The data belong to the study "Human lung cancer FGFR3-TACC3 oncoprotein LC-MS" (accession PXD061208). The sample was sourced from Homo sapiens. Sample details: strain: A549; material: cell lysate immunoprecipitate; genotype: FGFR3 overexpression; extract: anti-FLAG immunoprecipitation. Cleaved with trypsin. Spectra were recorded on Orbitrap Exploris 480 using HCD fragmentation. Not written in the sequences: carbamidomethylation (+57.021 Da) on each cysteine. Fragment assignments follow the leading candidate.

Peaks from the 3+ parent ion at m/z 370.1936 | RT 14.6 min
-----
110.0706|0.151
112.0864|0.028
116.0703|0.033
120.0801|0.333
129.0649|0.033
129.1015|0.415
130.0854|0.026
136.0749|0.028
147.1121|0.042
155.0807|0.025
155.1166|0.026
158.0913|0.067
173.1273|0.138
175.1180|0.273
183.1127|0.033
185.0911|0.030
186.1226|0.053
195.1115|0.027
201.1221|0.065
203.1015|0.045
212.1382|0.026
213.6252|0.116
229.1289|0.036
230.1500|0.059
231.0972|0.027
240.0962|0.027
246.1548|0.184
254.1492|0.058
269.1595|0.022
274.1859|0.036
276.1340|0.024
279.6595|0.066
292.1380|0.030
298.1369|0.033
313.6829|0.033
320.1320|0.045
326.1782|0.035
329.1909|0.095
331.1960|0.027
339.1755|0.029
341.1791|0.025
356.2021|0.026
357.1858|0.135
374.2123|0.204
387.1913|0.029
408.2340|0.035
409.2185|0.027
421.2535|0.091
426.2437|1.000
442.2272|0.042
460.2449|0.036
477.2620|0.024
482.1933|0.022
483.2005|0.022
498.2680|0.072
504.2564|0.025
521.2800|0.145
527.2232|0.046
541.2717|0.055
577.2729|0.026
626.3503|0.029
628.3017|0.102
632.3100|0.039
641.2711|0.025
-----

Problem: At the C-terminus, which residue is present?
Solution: R, that is, arginine.

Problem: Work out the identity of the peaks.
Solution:
mz,ion
112.0864,imm R-NH3
120.0801,imm F
158.0913,y1-NH3
175.1180,y1
212.1382,b2-H2O
229.1289,y2-NH3
230.1500,b2
246.1548,y2
331.1960,b3
356.2021,y3-H2O
357.1858,y3-NH3
374.2123,y3
442.2272,b4-H2O
504.2564,y4-NH3
521.2800,y4
632.3100,y5-NH3

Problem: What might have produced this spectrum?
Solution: TKTEQFQAR 0.98

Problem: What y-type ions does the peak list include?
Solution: y1, y2, y3 and y4.

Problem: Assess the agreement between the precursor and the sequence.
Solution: Error in ppm: -7.5 (calculated m/z 370.1964).

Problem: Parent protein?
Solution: ESF1 homolog (ESF1, Q9H501), residues 837 to 845.